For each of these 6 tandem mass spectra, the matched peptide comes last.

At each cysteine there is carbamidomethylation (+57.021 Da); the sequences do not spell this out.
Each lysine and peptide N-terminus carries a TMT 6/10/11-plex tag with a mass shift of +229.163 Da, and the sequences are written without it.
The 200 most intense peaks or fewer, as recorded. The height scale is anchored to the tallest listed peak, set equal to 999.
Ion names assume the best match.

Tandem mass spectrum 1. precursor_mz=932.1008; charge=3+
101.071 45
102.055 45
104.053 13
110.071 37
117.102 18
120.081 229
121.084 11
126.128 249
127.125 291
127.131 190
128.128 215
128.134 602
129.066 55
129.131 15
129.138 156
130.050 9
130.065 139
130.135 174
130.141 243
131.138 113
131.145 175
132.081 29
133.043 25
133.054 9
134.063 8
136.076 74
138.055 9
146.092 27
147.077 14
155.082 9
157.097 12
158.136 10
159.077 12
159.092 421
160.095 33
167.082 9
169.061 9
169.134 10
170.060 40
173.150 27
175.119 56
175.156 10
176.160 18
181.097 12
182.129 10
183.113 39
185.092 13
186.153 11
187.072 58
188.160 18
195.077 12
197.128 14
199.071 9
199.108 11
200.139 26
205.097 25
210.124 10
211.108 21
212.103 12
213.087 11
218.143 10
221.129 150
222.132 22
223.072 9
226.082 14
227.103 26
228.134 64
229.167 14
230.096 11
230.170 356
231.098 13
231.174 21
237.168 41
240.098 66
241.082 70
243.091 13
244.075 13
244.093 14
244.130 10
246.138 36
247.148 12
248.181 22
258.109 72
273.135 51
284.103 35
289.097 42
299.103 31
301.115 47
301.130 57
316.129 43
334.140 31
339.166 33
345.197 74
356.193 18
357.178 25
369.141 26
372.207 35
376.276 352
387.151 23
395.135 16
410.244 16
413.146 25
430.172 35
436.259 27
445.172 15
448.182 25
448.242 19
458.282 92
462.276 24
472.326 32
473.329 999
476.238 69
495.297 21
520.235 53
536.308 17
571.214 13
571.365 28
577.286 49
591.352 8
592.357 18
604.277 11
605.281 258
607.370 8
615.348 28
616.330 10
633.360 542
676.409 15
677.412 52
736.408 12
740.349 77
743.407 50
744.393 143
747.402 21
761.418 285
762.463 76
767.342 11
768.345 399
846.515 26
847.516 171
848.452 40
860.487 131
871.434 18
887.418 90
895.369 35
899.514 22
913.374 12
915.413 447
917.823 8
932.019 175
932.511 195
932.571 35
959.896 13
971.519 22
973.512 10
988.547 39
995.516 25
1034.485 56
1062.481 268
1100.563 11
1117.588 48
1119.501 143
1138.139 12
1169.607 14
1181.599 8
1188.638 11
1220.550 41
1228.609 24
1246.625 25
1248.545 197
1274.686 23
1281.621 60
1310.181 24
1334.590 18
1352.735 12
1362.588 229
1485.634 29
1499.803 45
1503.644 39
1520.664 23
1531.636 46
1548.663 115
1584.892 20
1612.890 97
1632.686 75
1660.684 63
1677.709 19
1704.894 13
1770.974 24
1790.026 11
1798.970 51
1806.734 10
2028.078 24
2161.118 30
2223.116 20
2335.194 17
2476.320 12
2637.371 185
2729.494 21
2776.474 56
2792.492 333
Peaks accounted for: 473.329 (y2) | 128.134 (tag reporter) | 633.360 (y3) | 915.413 (b5) | 159.092 (imm W) | 768.345 (b4) | 230.170 (cleaved tag) | 376.276 (y1) | 127.125 (tag reporter) | 761.418 (y4) | 1062.481 (b6) | 605.281 (b3) | 126.128 (tag reporter) | 130.141 (tag reporter) | 1362.588 (b9) | 120.081 (imm F) | 128.128 (tag reporter) | 1248.545 (b8) | 127.131 (tag reporter) | 131.145 (tag reporter) | 130.135 (tag reporter) | 129.138 (tag reporter) | 1119.501 (b7) | 744.393 (y4-17) | 860.487 (y5) | 1548.663 (b10) | 131.138 (tag reporter) | 887.418 (a5) | 740.349 (a4) | 345.197 (b1) | 136.076 (imm Y) | 258.109 (EQ internal) | 476.238 (b2) | 240.098 (EQ-18 internal) | 228.134 (QV internal) | 1660.684 (b11-17) | 187.072 (GE internal) | 301.130 (NW internal) | 1034.485 (a6) | 273.135 (NW-28 internal) | 743.407 (y4-18) | 577.286 (a3) | 1117.588 (y7) | 301.115 (GEN internal) | 1531.636 (b10-17) | 101.071 (imm Q) | 102.055 (imm E) | 316.129 (WE internal) | 289.097 (QC internal) | 237.168 (y2^2+) | 1220.550 (a8) | 988.547 (y6) | 430.172 (ENW internal) | 160.095 (imm W isotope) | 339.166 (EQV-18 internal) | 334.140 (FGE internal) | 615.348 (y3-18) | 200.139 (QV-28 internal) | 369.141 (EEQ-18 internal) | 133.043 (imm C(cam)) | 357.178 (EQV internal) | 1246.625 (y8) | 205.097 (FG internal) | 448.182 (FGEN internal) | 1520.664 (a10) | 387.151 (EEQ internal) | 971.519 (y6-17) | 231.174 (cleaved tag isotope) | 1677.709 (b11) | 448.242 (a2) | 356.193 (QVQ internal) | 1334.590 (a9) | 129.131 (tag reporter) | 445.172 (WEE internal) | 244.093 (EN internal) | 226.082 (EN-18 internal) | 104.053 (imm M) | 159.077 (GE-28 internal) | 121.084 (imm F isotope) | 1100.563 (y7-17) | 616.330 (y3-17) | 169.061 (GE-18 internal)
Candidate: DMEYFFGENWEEQVQCPK
Chance of being right: 0.99

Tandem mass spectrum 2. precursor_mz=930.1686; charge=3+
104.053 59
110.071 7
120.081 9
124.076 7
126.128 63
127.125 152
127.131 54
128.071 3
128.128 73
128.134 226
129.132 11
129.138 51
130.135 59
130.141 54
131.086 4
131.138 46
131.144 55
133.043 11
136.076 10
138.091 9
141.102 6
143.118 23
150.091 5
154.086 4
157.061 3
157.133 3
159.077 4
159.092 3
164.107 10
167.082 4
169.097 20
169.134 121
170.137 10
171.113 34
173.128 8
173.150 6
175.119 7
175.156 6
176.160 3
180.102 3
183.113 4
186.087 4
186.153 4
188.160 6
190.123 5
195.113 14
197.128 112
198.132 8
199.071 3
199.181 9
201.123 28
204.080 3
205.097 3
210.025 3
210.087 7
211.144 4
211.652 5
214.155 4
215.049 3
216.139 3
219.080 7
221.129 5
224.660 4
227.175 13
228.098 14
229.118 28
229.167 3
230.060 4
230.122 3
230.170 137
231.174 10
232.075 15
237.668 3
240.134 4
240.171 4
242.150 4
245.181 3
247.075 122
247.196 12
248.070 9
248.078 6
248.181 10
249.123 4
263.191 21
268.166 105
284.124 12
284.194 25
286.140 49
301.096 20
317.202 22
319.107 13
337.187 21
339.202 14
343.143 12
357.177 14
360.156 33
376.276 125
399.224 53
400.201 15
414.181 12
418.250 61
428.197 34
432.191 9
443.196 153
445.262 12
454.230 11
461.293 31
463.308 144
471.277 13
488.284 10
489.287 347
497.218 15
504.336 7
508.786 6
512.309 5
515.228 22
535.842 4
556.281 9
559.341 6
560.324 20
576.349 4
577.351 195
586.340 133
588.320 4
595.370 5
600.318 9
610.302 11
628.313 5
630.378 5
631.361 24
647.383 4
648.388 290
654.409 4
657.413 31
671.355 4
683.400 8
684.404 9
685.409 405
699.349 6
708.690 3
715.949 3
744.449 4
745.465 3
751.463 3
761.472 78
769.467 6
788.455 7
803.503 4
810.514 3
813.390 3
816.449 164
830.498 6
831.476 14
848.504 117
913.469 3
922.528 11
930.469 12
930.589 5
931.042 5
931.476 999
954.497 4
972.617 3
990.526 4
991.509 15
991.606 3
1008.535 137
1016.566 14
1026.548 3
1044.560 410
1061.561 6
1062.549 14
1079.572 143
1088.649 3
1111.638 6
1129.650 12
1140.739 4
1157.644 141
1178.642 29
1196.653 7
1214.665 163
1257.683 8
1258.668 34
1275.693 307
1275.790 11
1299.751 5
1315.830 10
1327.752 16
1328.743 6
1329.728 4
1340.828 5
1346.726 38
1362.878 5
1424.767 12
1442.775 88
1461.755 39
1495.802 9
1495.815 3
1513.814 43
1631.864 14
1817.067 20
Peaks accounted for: 1044.560 (b8) | 685.409 (b5) | 489.287 (b3) | 1275.693 (y10) | 648.388 (y4) | 128.134 (tag reporter) | 577.351 (y3) | 816.449 (b6) | 1214.665 (b10) | 443.196 (PVMD internal) | 127.125 (tag reporter) | 463.308 (y2) | 1079.572 (y8) | 1157.644 (b9) | 230.170 (cleaved tag) | 1008.535 (y7) | 586.340 (b4) | 376.276 (y1) | 247.075 (MD internal) | 169.134 (PV-28 internal) | 848.504 (y6) | 197.128 (PV internal) | 268.166 (APV internal) | 1442.775 (b12) | 761.472 (y5) | 128.128 (tag reporter) | 126.128 (tag reporter) | 418.250 (b2) | 104.053 (imm M) | 130.135 (tag reporter) | 131.144 (tag reporter) | 130.141 (tag reporter) | 127.131 (tag reporter) | 399.224 (DLLG internal) | 129.138 (tag reporter) | 286.140 (GLD internal) | 131.138 (tag reporter) | 1513.814 (b13) | 1461.755 (y12) | 1346.726 (y11) | 171.113 (LG internal) | 428.197 (PVAC internal) | 1258.668 (y10-17) | 461.293 (a3) | 657.413 (a5) | 1178.642 (y9) | 229.118 (DL internal) | 201.123 (SI internal) | 631.361 (y4-17) | 143.118 (LG-28 internal) | 317.202 (b1) | 515.228 (PVACS internal) | 560.324 (y3-17) | 301.096 (ACS-18 internal) | 169.097 (AP internal) | 1327.752 (b11) | 232.075 (AC internal) | 991.509 (y7-17) | 339.202 (APVA internal) | 1062.549 (y8-17) | 357.177 (GLDA internal) | 1016.566 (a8) | 831.476 (y6-17) | 1631.864 (y14) | 227.175 (LL internal) | 319.107 (ACS internal) | 471.277 (b3-18) | 1129.650 (a9) | 284.124 (DAP internal) | 1424.767 (b12-18) | 133.043 (imm C(cam)) | 129.132 (tag reporter) | 170.137 (PV-28 internal isotope) | 231.174 (cleaved tag isotope) | 199.181 (LL-28 internal) | 432.191 (ACSI internal) | 556.281 (PVMDL internal) | 248.070 (CS internal) | 1495.802 (b13-18) | 1257.683 (y10-18) | 198.132 (PV internal isotope) | 173.128 (SI-28 internal) | 219.080 (MD-28 internal) | 1196.653 (b10-18) | 788.455 (a6) | 559.341 (y3-18) | 141.102 (AP-28 internal) | 248.078 (MD internal isotope) | 1061.561 (y8-18) | 830.498 (y6-18) | 630.378 (y4-18) | 628.313 (PVACSI internal) | 1299.751 (a11) | 990.526 (y7-18) | 744.449 (y5-17) | 230.060 (CS-18 internal) | 183.113 (SI-18 internal) | 186.087 (AN internal) | 230.122 (DL internal isotope) | 913.469 (b7-18) | 1026.548 (b8-18) | 204.080 (AC-28 internal)
Candidate: STAPVMDLLGLDAPVACSIANSK
Chance of being right: 0.99

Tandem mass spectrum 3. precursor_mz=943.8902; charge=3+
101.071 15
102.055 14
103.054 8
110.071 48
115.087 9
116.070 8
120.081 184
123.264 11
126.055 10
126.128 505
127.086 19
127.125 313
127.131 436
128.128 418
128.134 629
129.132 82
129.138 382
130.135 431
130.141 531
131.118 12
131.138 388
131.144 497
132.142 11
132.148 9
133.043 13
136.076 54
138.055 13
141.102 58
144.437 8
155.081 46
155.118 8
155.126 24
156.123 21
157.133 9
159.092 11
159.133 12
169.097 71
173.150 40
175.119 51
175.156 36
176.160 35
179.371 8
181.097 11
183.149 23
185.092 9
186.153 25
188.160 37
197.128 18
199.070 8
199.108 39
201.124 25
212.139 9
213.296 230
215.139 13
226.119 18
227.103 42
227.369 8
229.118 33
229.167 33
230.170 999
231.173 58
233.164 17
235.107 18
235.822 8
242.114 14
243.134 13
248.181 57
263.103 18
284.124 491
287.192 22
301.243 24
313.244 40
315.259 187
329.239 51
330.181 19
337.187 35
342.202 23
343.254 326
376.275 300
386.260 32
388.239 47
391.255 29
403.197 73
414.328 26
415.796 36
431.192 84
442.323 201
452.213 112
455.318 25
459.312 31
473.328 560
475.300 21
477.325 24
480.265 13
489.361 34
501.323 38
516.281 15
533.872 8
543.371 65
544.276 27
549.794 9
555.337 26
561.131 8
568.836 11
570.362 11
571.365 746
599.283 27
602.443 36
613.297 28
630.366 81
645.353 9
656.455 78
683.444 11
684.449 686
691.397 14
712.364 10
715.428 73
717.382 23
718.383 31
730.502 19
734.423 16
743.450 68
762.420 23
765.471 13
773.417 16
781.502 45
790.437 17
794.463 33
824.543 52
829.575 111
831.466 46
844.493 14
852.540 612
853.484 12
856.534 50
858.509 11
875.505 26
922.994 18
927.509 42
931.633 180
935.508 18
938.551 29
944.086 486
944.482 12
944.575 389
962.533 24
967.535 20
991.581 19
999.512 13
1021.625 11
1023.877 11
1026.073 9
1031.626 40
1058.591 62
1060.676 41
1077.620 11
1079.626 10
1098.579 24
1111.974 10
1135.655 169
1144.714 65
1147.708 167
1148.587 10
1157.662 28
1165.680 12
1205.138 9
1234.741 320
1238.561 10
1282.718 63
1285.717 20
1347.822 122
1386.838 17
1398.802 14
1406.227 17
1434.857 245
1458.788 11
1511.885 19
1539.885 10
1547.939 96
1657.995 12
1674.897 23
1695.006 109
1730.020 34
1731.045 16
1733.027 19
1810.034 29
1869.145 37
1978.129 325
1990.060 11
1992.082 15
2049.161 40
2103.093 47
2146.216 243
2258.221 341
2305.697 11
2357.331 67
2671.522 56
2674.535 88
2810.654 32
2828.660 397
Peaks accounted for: 230.170 (cleaved tag) | 571.365 (b3) | 684.449 (b4) | 128.134 (tag reporter) | 852.540 (b6) | 473.328 (y2) | 130.141 (tag reporter) | 126.128 (tag reporter) | 131.144 (tag reporter) | 284.124 (PAD internal) | 127.131 (tag reporter) | 130.135 (tag reporter) | 128.128 (tag reporter) | 131.138 (tag reporter) | 129.138 (tag reporter) | 343.254 (b1) | 1978.129 (y14) | 1234.741 (y7) | 127.125 (tag reporter) | 376.275 (y1) | 1434.857 (y9) | 2146.216 (y16) | 442.323 (b2) | 315.259 (a1) | 120.081 (imm F) | 931.633 (y4) | 1135.655 (b9) | 1147.708 (y6) | 1347.822 (y8) | 452.213 (PAPAD internal) | 1695.006 (y11) | 1547.939 (y10) | 431.192 (PADF internal) | 129.132 (tag reporter) | 656.455 (a4) | 169.097 (PA internal) | 2357.331 (b18) | 543.371 (a3) | 1282.718 (b10) | 141.102 (PA-28 internal) | 231.173 (cleaved tag isotope) | 824.543 (a6) | 781.502 (b5) | 1060.676 (y5) | 2049.161 (y15) | 415.796 (y3^2+) | 337.187 (PAPA internal) | 229.118 (VE internal) | 459.312 (TK internal) | 1810.034 (y12) | 544.276 (PADFL internal) | 599.283 (PAPADF internal) | 414.328 (a2) | 201.124 (LS internal) | 455.318 (y2-18) | 342.202 (VEL internal) | 235.107 (DF-28 internal) | 263.103 (DF internal) | 102.055 (imm E) | 215.139 (EL-28 internal) | 243.134 (EL internal) | 765.471 (y10-18^2+) | 132.142 (tag reporter isotope) | 132.148 (tag reporter isotope)
Candidate: IVELPAPADFLSLSSETKPK
Chance of being right: 0.99

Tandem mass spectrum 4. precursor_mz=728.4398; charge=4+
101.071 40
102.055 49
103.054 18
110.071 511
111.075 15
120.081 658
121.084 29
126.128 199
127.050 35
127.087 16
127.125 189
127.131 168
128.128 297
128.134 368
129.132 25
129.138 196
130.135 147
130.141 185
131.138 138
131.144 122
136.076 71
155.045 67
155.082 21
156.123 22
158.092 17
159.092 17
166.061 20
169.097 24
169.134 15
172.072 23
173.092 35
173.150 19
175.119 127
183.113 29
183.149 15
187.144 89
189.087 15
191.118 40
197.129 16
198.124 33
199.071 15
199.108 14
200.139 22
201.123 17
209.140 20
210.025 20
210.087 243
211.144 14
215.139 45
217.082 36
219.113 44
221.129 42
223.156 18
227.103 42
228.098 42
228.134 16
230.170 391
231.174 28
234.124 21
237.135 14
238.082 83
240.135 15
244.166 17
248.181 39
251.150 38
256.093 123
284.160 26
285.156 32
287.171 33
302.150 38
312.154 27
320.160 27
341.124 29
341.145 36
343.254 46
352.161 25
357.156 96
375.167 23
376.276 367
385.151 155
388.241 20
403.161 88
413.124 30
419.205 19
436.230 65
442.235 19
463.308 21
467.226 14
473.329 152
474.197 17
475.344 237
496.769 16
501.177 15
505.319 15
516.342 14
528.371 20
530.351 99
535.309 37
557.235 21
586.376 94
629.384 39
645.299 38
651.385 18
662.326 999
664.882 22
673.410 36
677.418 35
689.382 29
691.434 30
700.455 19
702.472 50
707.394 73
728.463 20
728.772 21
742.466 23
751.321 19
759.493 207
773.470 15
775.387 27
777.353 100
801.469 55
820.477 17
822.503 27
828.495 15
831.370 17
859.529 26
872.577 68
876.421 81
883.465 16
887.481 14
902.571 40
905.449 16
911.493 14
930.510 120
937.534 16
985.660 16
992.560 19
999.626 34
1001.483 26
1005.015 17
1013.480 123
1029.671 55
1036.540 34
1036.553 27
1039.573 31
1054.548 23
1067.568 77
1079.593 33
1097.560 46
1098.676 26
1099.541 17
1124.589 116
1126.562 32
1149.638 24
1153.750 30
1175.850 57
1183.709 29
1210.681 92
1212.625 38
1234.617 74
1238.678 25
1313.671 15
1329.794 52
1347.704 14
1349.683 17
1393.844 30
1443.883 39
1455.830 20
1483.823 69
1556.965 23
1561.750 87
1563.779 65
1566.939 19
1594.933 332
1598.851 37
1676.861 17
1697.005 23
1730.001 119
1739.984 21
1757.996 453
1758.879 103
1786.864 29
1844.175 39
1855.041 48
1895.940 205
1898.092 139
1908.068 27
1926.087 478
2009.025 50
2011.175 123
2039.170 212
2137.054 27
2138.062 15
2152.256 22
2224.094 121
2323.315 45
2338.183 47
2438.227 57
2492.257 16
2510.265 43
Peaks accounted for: 110.071 (imm H) | 1926.087 (b14) | 1757.996 (b12) | 230.170 (cleaved tag) | 128.134 (tag reporter) | 376.276 (y1) | 1594.933 (b11) | 128.128 (tag reporter) | 475.344 (y2) | 2039.170 (b15) | 759.493 (y5) | 126.128 (tag reporter) | 129.138 (tag reporter) | 127.125 (tag reporter) | 130.141 (tag reporter) | 127.131 (tag reporter) | 130.135 (tag reporter) | 1898.092 (a14) | 131.138 (tag reporter) | 2011.175 (a15) | 131.144 (tag reporter) | 930.510 (b7) | 1730.001 (a12) | 1124.589 (b9) | 586.376 (b4) | 1067.568 (b8) | 136.076 (imm Y) | 872.577 (y6) | 801.469 (b6) | 702.472 (y4) | 102.055 (imm E) | 1855.041 (b13) | 343.254 (b1) | 2323.315 (b18) | 101.071 (imm Q) | 1844.175 (y13) | 673.410 (b5) | 285.156 (IGN internal) | 1039.573 (a8) | 691.434 (GLKY internal) | 1153.750 (y9) | 231.174 (cleaved tag isotope) | 1908.068 (b14-18) | 129.132 (tag reporter) | 742.466 (y5-17) | 2152.256 (b16) | 1739.984 (b12-18) | 528.371 (GLK internal) | 1566.939 (a11) | 985.660 (y7) | 111.075 (imm H isotope) | 773.470 (a6)
Candidate: ITAASQEHGLKYPALIGNLVK
Chance of being right: 0.99

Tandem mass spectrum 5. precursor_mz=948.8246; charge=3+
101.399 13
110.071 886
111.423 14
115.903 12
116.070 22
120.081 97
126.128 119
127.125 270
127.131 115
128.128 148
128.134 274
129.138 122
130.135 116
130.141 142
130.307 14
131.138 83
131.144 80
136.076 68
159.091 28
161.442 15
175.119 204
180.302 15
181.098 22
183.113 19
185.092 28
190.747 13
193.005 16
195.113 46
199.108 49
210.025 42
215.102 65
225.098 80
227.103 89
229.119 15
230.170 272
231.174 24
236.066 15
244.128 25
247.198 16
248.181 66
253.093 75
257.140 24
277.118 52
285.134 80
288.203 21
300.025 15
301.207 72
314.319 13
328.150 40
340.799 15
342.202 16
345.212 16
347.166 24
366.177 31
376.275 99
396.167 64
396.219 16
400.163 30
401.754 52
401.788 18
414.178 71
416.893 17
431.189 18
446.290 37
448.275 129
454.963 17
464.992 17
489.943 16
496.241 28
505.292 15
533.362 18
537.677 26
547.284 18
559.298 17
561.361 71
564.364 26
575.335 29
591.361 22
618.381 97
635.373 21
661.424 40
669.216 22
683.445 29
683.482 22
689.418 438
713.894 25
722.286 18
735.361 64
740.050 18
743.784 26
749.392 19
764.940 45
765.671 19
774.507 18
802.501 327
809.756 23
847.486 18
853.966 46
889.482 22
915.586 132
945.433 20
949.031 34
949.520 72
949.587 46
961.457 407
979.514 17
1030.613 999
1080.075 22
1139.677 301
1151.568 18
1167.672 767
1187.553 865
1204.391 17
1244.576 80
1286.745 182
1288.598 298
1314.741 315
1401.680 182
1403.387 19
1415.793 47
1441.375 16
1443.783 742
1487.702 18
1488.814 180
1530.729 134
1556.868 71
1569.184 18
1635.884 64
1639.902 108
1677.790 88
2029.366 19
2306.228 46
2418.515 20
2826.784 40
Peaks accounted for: 1030.613 (b8) | 110.071 (imm H) | 1187.553 (y11) | 1167.672 (b9) | 1443.783 (b11) | 689.418 (b5) | 961.457 (y9) | 802.501 (b6) | 1314.741 (b10) | 1139.677 (a9) | 1288.598 (y12) | 128.134 (tag reporter) | 230.170 (cleaved tag) | 127.125 (tag reporter) | 175.119 (y1) | 1286.745 (a10) | 1401.680 (y13) | 128.128 (tag reporter) | 130.141 (tag reporter) | 1530.729 (y14) | 915.586 (b7) | 448.275 (b2) | 129.138 (tag reporter) | 126.128 (tag reporter) | 130.135 (tag reporter) | 127.131 (tag reporter) | 1639.902 (b13-18) | 120.081 (imm F) | 618.381 (b4) | 227.103 (PE internal) | 1677.790 (y15) | 131.138 (tag reporter) | 225.098 (DH-28 internal) | 285.134 (HF internal) | 131.144 (tag reporter) | 253.093 (DH internal) | 301.207 (b1) | 1556.868 (b12) | 414.178 (HFE internal) | 561.361 (b3) | 735.361 (y7) | 396.167 (HFE-18 internal) | 277.118 (FE internal) | 199.108 (TP internal) | 1415.793 (a11) | 661.424 (a5) | 328.150 (TPE internal) | 366.177 (LDH internal) | 400.163 (DHF internal) | 575.335 (b9-18^2+) | 257.140 (HF-28 internal) | 231.174 (cleaved tag isotope) | 347.166 (y3) | 181.098 (TP-18 internal) | 533.362 (a3) | 547.284 (y5) | 774.507 (a6) | 431.189 (y4-17) | 342.202 (LLD internal) | 229.119 (LD internal)
Candidate: AFLGALLDHFEITPEPETSVTGDR
Chance of being right: 0.99

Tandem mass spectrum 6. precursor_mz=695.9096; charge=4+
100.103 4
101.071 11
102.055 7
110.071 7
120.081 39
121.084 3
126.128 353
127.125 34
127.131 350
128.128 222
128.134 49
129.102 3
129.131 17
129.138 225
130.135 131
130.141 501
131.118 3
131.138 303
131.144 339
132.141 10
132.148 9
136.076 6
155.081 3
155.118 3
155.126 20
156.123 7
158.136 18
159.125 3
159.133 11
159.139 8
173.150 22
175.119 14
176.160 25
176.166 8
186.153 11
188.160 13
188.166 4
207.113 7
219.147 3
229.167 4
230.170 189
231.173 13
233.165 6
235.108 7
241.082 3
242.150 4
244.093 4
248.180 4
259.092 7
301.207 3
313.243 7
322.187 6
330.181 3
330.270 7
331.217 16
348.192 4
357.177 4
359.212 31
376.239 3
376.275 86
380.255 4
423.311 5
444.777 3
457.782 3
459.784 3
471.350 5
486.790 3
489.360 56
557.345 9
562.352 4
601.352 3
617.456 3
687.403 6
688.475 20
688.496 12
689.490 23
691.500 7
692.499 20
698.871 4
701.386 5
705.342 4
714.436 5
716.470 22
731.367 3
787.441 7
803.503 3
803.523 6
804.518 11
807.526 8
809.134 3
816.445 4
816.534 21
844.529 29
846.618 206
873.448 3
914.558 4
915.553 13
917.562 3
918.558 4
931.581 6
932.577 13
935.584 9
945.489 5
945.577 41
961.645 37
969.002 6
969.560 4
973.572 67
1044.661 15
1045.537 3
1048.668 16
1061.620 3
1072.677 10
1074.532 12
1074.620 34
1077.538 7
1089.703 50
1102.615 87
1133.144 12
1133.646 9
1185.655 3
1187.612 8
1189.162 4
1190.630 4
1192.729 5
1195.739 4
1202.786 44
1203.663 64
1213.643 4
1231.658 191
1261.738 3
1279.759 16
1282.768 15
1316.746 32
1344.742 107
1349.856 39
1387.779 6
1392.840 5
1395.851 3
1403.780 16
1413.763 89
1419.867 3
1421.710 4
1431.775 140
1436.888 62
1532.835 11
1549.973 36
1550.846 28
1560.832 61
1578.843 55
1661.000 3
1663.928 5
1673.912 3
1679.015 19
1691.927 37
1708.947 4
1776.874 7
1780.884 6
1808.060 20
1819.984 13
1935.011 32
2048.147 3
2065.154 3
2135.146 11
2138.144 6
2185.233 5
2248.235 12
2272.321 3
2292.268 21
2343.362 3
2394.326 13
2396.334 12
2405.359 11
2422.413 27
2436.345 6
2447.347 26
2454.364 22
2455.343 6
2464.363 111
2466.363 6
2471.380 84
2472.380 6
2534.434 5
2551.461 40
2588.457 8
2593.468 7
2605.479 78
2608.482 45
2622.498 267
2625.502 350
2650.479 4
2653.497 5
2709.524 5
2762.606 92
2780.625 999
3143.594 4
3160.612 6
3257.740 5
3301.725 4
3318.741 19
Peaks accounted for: 2780.625 (parent) | 130.141 (tag reporter) | 126.128 (tag reporter) | 127.131 (tag reporter) | 131.144 (tag reporter) | 131.138 (tag reporter) | 129.138 (tag reporter) | 128.128 (tag reporter) | 846.618 (y3) | 1231.658 (b6) | 230.170 (cleaved tag) | 1431.775 (b8) | 130.135 (tag reporter) | 1344.742 (b7) | 1413.763 (b8-18) | 1102.615 (b5) | 376.275 (y1) | 973.572 (b4) | 1203.663 (a6) | 1436.888 (y8) | 1560.832 (b9-18) | 489.360 (y2) | 1578.843 (b9) | 1089.703 (y5) | 128.134 (tag reporter) | 1202.786 (y6) | 945.577 (a4) | 120.081 (imm F) | 1349.856 (y7) | 1691.927 (b10) | 961.645 (y4) | 1549.973 (y9) | 1074.620 (a5) | 127.125 (tag reporter) | 1316.746 (a7) | 1935.011 (b12) | 359.212 (b1) | 844.529 (b3) | 1550.846 (a9) | 2422.413 (y14) | 716.470 (b2) | 2292.268 (b13) | 816.534 (a3) | 1808.060 (y11) | 688.475 (a2) | 1679.015 (y10) | 129.131 (tag reporter) | 331.217 (a1) | 1403.780 (a8) | 231.173 (cleaved tag isotope) | 1819.984 (b11) | 101.071 (imm Q) | 2405.359 (b14) | 132.141 (tag reporter isotope) | 1072.677 (y5-17) | 132.148 (tag reporter isotope) | 102.055 (imm E) | 471.350 (y2-18) | 1663.928 (a10) | 714.436 (LQDK internal) | 357.177 (LQD internal) | 1213.643 (b6-18) | 348.192 (LSF internal) | 121.084 (imm F isotope) | 601.352 (QDK internal) | 1419.867 (y8-17) | 1661.000 (y10-18) | 2065.154 (y13) | 330.181 (LSF-18 internal) | 1673.912 (b10-18) | 2048.147 (y13-17)
Candidate: EKQEEELSFLQDKLK
Chance of being right: 0.99

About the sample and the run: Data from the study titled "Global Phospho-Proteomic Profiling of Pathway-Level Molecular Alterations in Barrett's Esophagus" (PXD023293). The sample was taken from Homo sapiens. Peptides were generated by digestion with trypsin. Acquisition instrument: Q Exactive HF-X. Fragments with a clear isotope pattern were recalculated as singly charged ions.